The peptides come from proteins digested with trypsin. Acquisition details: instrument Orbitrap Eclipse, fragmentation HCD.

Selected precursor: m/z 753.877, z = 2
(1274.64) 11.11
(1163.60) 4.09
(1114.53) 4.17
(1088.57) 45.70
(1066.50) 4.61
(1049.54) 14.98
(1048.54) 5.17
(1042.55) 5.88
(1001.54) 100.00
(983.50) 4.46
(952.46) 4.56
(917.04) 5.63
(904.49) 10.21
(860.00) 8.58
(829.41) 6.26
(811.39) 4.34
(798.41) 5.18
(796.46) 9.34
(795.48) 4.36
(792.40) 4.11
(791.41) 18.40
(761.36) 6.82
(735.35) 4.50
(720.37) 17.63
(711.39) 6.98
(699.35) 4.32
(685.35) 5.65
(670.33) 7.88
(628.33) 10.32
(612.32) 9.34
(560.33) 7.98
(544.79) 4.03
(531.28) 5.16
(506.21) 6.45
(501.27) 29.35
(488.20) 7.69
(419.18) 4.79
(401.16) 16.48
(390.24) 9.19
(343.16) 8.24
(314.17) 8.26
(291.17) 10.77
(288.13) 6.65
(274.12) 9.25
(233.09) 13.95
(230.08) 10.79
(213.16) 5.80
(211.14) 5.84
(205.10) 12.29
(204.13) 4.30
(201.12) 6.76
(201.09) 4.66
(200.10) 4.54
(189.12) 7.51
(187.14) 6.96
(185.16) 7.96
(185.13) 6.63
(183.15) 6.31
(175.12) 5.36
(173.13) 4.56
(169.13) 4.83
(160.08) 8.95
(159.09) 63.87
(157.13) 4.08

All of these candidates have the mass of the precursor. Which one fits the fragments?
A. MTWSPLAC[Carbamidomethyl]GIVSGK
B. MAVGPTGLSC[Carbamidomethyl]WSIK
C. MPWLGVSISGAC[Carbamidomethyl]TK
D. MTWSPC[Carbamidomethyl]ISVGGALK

Answer: A
Matched b and y ions stand at 15 for A, 0 for B, 0 for C and 9 for D.

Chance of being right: 99%
Fragment matches: 157.13 is int(LA-CO), 159.09 is imm. W, 183.15 is int(PL-CO), 185.13 is int(LA), 185.16 is int(IV-CO), 204.13 is y2+, 205.10 is a2+, 211.14 is int(PL), 213.16 is int(IV), 233.09 is b2+, 274.12 is int(WS), 288.13 is int(TW), 291.17 is y3+, 390.24 is y4+, 401.16 is b3-H2O+, 419.18 is b3+, 488.20 is b4-H2O+, 501.27 is y10++, 506.21 is b4+, 544.79 is y11++, 560.33 is y6+, 612.32 is int(PLAC[Carbamidomethyl]GI), 720.37 is y7+, 791.41 is y8+, 904.49 is y9+, 1001.54 is y10+, 1088.57 is y11+, 1274.64 is y12+